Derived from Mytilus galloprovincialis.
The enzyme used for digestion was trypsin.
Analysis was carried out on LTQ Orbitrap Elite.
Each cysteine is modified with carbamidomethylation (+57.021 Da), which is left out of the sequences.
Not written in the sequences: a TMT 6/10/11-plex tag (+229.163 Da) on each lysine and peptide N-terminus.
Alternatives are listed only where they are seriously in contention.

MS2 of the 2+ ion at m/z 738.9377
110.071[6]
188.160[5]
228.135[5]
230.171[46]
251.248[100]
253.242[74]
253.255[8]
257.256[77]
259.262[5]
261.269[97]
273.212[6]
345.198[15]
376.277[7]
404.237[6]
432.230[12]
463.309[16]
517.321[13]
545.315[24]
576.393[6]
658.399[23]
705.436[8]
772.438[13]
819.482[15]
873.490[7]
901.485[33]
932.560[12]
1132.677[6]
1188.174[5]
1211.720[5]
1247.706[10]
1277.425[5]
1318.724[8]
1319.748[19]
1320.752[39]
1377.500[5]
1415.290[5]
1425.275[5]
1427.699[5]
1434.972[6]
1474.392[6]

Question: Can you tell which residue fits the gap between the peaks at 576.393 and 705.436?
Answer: The gap equals 129.043 and corresponds to glutamate (E), which has a residue mass of 129.043.

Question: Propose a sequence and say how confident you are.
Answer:
  DSLLNELSK [99%]

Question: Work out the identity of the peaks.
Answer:
- whole tag, 230.171
- b1, 345.198
- y1, 376.277
- a2, 404.237
- b2, 432.230
- y2, 463.309
- a3, 517.321
- b3, 545.315
- y3, 576.393
- b4, 658.399
- y4, 705.436
- b5, 772.438
- y5, 819.482
- a6, 873.490
- b6, 901.485
- y6, 932.560
- y8, 1132.677

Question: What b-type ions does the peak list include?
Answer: b1, b2, b3, b4, b5 and b6.

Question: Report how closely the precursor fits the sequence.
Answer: Referenced to the computed m/z of 738.9373, the error is +0.5 ppm.

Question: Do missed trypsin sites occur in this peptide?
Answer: None present.

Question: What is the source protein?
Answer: Uncharacterized protein (MGAL_10B073562, A0A8B6CQ38), residues 584 to 592 (shared; other genes: 1).